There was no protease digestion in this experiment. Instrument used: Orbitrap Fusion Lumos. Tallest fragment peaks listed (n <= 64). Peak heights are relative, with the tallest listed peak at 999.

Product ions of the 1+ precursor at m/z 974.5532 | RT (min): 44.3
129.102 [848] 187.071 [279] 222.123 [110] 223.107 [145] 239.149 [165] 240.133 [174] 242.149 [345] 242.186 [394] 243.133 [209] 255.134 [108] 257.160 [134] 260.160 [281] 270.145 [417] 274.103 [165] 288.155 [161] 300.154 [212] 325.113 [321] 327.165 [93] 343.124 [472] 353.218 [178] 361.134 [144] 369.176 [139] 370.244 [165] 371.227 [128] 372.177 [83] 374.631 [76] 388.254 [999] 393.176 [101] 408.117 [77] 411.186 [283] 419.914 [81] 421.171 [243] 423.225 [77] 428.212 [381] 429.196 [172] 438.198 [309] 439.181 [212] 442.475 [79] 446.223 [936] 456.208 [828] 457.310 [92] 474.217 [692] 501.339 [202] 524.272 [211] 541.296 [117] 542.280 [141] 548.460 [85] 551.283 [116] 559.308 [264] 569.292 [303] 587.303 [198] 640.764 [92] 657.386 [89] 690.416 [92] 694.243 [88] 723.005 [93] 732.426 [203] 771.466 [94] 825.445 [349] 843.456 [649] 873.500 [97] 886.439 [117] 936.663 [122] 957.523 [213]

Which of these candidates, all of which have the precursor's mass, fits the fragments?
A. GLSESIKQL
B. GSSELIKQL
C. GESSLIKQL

GESSLIKQL (C). Matched b and y ions stand at 6 for A, 7 for B and 9 for C.

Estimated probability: 0.99
Peak annotations: 388.254 -> y3; 446.223 -> a5; 456.208 -> b5-H2O; 474.217 -> b5; 843.456 -> b8; 343.124 -> b4-H2O; 270.145 -> int SSL-H2O; 825.445 -> b8-H2O; 242.149 -> y2-H2O; 569.292 -> b6-H2O; 260.160 -> y2; 187.071 -> b2; 559.308 -> a6; 957.523 -> precursor-NH3; 501.339 -> y4; 587.303 -> b6; 274.103 -> b3; 370.244 -> y3-H2O; 288.155 -> int SSL; 361.134 -> b4; 771.466 -> y7-NH3